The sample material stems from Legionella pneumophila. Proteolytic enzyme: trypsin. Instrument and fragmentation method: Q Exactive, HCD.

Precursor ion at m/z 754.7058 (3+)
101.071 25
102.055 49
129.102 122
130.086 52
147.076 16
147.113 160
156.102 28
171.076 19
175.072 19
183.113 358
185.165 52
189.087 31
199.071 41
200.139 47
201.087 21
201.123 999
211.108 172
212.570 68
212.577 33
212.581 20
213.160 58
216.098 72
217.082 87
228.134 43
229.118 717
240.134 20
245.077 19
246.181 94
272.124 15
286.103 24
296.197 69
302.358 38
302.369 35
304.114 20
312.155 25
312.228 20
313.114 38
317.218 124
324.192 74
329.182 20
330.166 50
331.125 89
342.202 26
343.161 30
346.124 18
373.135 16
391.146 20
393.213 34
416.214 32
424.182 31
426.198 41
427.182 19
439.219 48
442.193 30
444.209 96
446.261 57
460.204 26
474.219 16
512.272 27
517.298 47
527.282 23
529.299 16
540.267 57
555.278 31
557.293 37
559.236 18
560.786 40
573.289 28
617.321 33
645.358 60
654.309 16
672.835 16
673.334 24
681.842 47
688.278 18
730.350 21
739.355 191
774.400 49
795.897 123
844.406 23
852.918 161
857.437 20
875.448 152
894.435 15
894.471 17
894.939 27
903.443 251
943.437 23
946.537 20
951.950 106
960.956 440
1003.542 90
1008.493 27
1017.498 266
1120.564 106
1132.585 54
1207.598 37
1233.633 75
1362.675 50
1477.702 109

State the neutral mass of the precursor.
The expression (m/z − 1.00728) × 3 evaluates to 2261.096 Da.

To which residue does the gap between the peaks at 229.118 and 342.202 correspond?
Here the gap is 113.084, a match for leucine or isoleucine (L/I) with its residue mass of 113.084.

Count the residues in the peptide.
Number of residues: 20.

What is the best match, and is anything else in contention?
EVIDTNIDETEKTEQAEAVK
Estimated confidence: 0.99

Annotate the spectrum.
y1 at 147.113, y2 at 246.181, y3 at 317.218, y4 at 446.261, y5 at 517.298, y6 at 645.358, y7 at 774.400, y8 at 875.448, y9 at 1003.542, y10 at 1132.585, y11 at 1233.633, y11²⁺ at 617.321, y12 at 1362.675, y12²⁺ at 681.842, y13 at 1477.702, y13²⁺ at 739.355, y14²⁺ at 795.897, y15²⁺ at 852.918, y16²⁺ at 903.443, y17²⁺ at 960.956, y18²⁺ at 1017.498, b2 at 229.118, b3 at 342.202, y1-H2O at 129.102, y1-NH3 at 130.086, y8-H2O at 857.437, y12-H2O²⁺ at 672.835, y12-NH3²⁺ at 673.334, y13-H2O²⁺ at 730.350, y15-NH3²⁺ at 844.406, y16-H2O²⁺ at 894.435, y17-H2O²⁺ at 951.950, y18-H2O²⁺ at 1008.493, b2-H2O at 211.108, b3-H2O at 324.192, b4-H2O at 439.219, b5-H2O at 540.267, b6-H2O at 654.309, a1 at 102.055, a2 at 201.123, internal VI-CO at 185.165, internal DT-CO at 189.087, internal DT-H2O at 199.071, internal NI-CO at 200.139, internal AE at 201.087, internal VI at 213.160, internal TN at 216.098, internal DT at 217.082, internal NI at 228.134, internal DE at 245.077, internal AEA at 272.124, internal IDT-H2O at 312.155, internal DTN-H2O at 313.114, internal TNI at 329.182, internal IDT at 330.166, internal DTN at 331.125, internal NID at 343.161, internal DET at 346.124, internal IDTN at 444.209, imm. Q at 101.071, y16-H2O²⁺+i at 894.939

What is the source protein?
Glycerol-3-phosphate acyltransferase (plsY, Q5ZT09), residues 220 to 239.